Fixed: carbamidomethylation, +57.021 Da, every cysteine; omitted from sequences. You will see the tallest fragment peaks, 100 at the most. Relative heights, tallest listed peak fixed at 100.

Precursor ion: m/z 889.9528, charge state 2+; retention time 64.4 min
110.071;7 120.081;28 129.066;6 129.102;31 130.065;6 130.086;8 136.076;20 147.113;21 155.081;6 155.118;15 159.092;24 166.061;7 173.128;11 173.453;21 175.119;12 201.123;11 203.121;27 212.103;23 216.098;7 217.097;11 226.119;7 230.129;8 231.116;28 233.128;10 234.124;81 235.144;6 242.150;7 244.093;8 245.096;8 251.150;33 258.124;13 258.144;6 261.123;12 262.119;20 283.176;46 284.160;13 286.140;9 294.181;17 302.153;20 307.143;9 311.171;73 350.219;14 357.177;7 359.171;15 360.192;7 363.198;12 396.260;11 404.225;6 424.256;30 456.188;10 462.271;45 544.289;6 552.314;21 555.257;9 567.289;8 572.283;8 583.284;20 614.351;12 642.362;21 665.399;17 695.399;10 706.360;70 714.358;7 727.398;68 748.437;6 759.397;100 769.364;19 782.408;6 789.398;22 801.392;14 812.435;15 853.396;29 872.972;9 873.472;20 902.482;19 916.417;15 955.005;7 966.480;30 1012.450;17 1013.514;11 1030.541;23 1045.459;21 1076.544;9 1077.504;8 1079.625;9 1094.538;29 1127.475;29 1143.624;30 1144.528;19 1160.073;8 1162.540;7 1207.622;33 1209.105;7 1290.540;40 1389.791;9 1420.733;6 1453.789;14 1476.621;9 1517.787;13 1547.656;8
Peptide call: NFPGGVIQLM[+15.9949]PM[+15.9949]PAFK (99%)
PTMs: oxidation on M10 and oxidation on M12 | Mass error: +0.8 ppm | Intensity explained: 53% | Backbone bonds with an ion: 10 of 15 | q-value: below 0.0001 | Protein match: Fumarate reductase iron-sulfur subunit (frdB, A0AA86ALI7) | Protein positions: 74-89 | Organism: Sulfurospirillum multivorans | Precursor neutral mass: 1777.891 Da | Residues the ladder does not order: N1-F2, G4-V6, P11-M12, P13-A14
Explained peaks:
Imm-F	120.081
y1-H2O	129.102
y1-NH3	130.086
y1	147.113
int PGG	212.103
a2	234.124
b2-NH3	245.096
b2	262.119
y2	294.181
int PGGV	311.171
b3	359.171
int PGGVI	424.256
b5-NH3	456.188
y4	462.271
a6	544.289
int PGGVIQ	552.314
b6-NH3	555.257
b6	572.283
y6-CH4SO	642.362
y6	706.360
y14-CH4SO++	727.398
y14++	759.397
y7-CH4SO	789.398
y7	853.396
y8-CH4SO	902.482
y8	966.480
y9-CH4SO	1030.541
y9-NH3	1077.504
y9	1094.538
y10-CH4SO	1143.624
y10	1207.622
y13	1420.733
y14-CH4SO	1453.789
y14	1517.787

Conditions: The study's record names Sulfurospirillum multivorans and Sulfurospirillum cavolei NBRC 109482. Conditions of this sample: material: cells; extract: crude extract, short SDS gel cleanup. The protein sample was treated with trypsin for digestion. Instrument and fragmentation method: Orbitrap Fusion, HCD.